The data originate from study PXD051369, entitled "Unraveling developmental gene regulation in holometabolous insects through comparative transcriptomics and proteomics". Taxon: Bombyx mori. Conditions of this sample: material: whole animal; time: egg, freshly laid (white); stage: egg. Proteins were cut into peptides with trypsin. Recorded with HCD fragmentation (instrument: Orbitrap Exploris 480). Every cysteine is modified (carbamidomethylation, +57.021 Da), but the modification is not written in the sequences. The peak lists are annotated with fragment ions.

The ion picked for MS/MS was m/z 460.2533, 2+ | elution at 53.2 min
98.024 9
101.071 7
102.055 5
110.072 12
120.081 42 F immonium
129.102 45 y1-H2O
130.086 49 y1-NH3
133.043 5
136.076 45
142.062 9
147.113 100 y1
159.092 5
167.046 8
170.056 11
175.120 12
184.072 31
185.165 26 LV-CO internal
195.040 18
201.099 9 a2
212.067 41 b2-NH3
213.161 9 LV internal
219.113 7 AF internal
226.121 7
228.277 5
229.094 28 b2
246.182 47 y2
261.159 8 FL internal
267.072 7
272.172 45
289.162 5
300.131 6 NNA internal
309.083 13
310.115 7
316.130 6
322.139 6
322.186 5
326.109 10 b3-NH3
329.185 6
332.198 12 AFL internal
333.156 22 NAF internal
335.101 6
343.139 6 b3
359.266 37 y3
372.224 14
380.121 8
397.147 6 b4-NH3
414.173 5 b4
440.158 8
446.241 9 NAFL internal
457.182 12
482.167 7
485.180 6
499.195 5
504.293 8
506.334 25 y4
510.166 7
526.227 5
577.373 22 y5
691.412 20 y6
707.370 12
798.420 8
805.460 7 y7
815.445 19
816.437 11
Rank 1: NNNAFLVK (0.99)
Elemental formula: C41H66N12O12
Calculated mass: 918.4923 Da
Precursor mass error: -0.3 ppm
From protein: Large ribosomal subunit protein eL28 (RpL28, Q5UAR0)
Position in protein: 12-19